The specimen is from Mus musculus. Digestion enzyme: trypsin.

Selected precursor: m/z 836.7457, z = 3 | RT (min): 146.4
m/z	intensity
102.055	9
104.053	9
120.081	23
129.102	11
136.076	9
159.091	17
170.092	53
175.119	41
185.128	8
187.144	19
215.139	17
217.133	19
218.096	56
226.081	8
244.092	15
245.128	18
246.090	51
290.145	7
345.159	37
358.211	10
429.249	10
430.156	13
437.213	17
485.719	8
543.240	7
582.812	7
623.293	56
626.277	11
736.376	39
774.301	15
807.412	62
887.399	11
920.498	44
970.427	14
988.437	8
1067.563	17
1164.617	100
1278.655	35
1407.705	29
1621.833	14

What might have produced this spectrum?
NMVDAGDAITIENPFLAIWFDR
Conf.: very strong, 99%

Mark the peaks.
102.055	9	E immonium
104.053	9	M immonium
120.081	23	F immonium
129.102	11	?
136.076	9	?
159.091	17	W immonium
170.092	53	?
175.119	41	y1
185.128	8	int. AI
187.144	19	int. IT-CO
215.139	17	int. IT
217.133	19	int. PF-CO
218.096	56	a2
226.081	8	int. EN-H2O
244.092	15	int. EN
245.128	18	int. PF
246.090	51	b2
290.145	7	y2
345.159	37	b3
358.211	10	int. PFL
429.249	10	int. PFLA
430.156	13	?
437.213	17	y3
485.719	8	?
543.240	7	?
582.812	7	y9^2
623.293	56	y4
626.277	11	?
736.376	39	y5
774.301	15	b8
807.412	62	y6
887.399	11	?
920.498	44	y7
970.427	14	b10-H2O
988.437	8	b10
1067.563	17	y8
1164.617	100	y9
1278.655	35	y10
1407.705	29	y11
1621.833	14	y13

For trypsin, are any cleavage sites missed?
Missed cleavages: none.

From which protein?
Alpha-mannosidase 2 (Man2a1, P27046), residues 751 to 772.